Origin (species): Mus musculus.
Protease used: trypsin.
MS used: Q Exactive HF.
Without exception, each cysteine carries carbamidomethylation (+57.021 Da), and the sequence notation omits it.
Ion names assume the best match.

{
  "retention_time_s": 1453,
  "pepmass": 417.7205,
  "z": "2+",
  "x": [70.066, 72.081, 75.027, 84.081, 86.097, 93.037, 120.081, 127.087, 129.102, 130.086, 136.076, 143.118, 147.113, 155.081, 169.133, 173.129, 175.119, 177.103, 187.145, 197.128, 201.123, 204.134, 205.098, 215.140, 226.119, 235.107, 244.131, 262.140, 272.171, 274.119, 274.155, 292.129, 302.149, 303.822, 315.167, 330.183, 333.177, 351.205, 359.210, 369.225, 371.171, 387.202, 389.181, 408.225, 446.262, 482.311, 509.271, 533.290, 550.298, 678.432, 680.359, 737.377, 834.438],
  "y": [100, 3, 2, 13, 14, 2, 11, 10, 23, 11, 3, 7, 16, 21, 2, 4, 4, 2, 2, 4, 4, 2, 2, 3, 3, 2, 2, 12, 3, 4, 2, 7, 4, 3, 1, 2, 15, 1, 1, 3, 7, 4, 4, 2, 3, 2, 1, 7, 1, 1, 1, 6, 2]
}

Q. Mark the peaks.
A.
- 70.066: Imm-P
- 84.081: Imm-K-NH3
- 86.097: Imm-L/I
- 120.081: Imm-F
- 127.087: a2
- 129.102: y1-H2O
- 130.086: y1-NH3
- 147.113: y1
- 155.081: b2
- 173.129: internal SI-CO
- 177.103: internal GF-CO
- 201.123: internal SI
- 205.098: internal GF
- 235.107: internal FS
- 244.131: y2-H2O
- 262.140: y2
- 274.119: internal GFS-H2O
- 274.155: a3
- 292.129: internal GFS
- 302.149: b3
- 315.167: y3-H2O
- 333.177: y3
- 371.171: b4-H2O
- 389.181: b4
- 446.262: y4
- 533.290: y5
- 680.359: y6
- 737.377: y7
- 834.438: precursor

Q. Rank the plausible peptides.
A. PGFSIADK (high, 90%) or QM[+15.9949]ILEGK (very low, 5%)

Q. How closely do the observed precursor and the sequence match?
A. The calculated m/z is 417.7214, so the error is -2.2 ppm.

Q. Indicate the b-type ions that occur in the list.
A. b2, b3 and b4.